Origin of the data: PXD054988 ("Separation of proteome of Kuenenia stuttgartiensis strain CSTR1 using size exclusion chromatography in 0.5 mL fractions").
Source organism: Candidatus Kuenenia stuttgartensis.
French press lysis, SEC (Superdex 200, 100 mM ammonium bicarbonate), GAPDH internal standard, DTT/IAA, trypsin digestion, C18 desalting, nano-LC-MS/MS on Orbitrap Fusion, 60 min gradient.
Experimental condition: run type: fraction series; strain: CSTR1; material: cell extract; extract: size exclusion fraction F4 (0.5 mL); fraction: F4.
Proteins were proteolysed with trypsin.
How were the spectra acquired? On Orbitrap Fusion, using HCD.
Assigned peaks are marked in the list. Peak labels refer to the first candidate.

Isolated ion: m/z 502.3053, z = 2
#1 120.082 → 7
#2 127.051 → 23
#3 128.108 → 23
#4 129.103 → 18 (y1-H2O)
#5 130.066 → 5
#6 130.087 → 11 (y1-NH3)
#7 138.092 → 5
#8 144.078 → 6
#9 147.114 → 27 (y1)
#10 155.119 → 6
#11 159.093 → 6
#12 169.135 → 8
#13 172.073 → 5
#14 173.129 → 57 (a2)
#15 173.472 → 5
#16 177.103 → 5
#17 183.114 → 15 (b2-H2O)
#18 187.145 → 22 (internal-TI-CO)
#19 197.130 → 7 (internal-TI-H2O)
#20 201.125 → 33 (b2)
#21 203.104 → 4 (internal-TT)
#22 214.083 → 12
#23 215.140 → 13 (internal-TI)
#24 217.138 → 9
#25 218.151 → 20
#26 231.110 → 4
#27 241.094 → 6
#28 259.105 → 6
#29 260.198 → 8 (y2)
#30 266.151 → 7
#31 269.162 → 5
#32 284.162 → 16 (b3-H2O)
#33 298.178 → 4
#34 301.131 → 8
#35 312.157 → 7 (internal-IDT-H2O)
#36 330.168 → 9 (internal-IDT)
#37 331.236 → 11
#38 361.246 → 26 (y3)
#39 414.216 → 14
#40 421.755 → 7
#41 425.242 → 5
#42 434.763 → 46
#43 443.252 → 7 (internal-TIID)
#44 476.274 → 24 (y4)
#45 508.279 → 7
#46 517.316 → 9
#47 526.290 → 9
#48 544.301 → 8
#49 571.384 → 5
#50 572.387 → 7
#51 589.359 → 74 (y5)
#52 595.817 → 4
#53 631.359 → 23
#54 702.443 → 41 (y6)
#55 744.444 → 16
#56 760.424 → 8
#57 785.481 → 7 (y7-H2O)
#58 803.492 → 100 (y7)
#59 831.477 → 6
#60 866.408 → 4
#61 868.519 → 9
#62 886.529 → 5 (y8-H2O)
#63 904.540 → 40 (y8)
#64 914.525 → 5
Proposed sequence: VTTIIDTLK (99%)
Mods: none
Chemical formula: C45H82N10O15
Mass error: -0.1 ppm
Backbone bonds with an ion: 8 of 8
Observed mass: 1002.596 Da
Order not fixed by the main ion series: none